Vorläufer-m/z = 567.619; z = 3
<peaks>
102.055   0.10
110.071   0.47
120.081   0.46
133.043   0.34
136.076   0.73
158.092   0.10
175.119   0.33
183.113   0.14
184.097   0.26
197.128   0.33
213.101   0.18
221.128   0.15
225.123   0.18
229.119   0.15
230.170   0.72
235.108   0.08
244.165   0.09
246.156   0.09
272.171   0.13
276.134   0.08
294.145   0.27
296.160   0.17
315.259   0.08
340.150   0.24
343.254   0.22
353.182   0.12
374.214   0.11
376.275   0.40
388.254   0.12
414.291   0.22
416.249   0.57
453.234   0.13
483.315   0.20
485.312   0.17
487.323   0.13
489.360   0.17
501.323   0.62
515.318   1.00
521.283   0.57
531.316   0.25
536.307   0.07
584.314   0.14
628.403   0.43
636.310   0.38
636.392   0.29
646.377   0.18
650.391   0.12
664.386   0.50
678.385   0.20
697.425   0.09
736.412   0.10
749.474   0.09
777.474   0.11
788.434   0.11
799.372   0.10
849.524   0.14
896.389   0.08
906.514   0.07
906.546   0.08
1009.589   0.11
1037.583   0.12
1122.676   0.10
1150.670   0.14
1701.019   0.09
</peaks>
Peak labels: 175.119 (y1 +R) | 246.156 (y2 +A) | 374.214 (y3 +Q) | 521.283 (y4 +F) | 636.310 (y5 +D) | 799.372 (y6 +Y) | 416.249 (b1 +[TMT6plex]-W) | 515.318 (b2 +V) | 628.403 (b3 +L) | 788.434 (b4 +C[Carbamidomethyl]) | 158.092 (y1-NH3) | 896.389 (y7-NH3) | 388.254 (a1) | 487.323 (a2) | 120.081 (immonium F) | 133.043 (immonium C(cam)) | 136.076 (immonium Y) | 230.170 (tag ion)
Peptide call: [TMT6plex]-WVLC[Carbamidomethyl]NYDFQAR
How sure: 99%
Mods: a TMT 6/10/11-plex tag on the N-terminus and carbamidomethylation on C4
Elemental formula: C75[13C]4H114N19[15N]O20S
Bond coverage: 10 of 10
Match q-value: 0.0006

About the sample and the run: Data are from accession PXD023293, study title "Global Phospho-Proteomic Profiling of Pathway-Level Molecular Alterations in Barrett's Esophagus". The sample comes from Homo sapiens. The sample: material: esophageal biopsy; multiplexed: Barrett's esophagus, paired adjacent normal and non-Barrett's control biopsies. Enzymatic digestion was performed using trypsin. Analysis was carried out on Q Exactive HF-X. These are deconvoluted peaks, so an ion of higher charge, the precursor included, can appear at its 1+ m/z.